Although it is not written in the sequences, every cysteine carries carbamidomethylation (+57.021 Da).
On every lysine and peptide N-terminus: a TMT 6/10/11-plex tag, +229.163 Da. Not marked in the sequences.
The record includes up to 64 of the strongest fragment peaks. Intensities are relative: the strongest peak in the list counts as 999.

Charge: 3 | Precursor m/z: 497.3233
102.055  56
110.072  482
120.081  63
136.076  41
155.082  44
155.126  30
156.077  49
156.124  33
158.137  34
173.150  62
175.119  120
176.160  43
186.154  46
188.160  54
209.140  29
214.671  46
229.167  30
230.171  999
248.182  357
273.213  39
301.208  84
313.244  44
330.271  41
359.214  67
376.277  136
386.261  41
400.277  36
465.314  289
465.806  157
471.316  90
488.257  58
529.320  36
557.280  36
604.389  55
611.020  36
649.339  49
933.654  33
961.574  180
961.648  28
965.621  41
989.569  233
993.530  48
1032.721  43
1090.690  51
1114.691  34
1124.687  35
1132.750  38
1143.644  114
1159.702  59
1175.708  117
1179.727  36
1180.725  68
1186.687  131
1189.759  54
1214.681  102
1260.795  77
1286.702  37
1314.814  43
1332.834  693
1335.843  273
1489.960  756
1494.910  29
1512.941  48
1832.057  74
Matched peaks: 102.055 (imm. E) | 230.171 (whole tag) | 273.213 (a1) | 301.208 (b1) | 376.277 (y1) | 400.277 (b2) | 529.320 (b3) | 604.389 (y3) | 961.648 (y4) | 1090.690 (y5) | 1114.691 (b6) | 1189.759 (y6) | 1489.960 (p)
Sequence: AVEKVEK, 55%; AVEEVKK, 35%
More than one peptide fits the precursor and some of the fragments.

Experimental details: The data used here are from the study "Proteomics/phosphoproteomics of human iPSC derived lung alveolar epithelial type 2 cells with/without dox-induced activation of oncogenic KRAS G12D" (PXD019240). Sample from Homo sapiens. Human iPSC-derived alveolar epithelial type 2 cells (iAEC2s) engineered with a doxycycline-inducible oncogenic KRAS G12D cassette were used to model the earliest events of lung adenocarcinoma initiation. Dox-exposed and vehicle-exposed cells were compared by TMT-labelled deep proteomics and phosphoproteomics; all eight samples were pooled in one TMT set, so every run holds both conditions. Recorded for this sample: strain: iPSC line with NKX2-1 GFP and SFTPC tdTomato reporters; material: iPSC-derived alveolar epithelial type 2 cells; genotype: doxycycline-inducible KRAS G12D in AAVS1; extract: whole proteome; tmt mix: doxycycline vs vehicle. The peptides result from digestion with trypsin. Data acquired on Q Exactive HF-X. Fragments with a clear isotope pattern were recalculated as singly charged ions.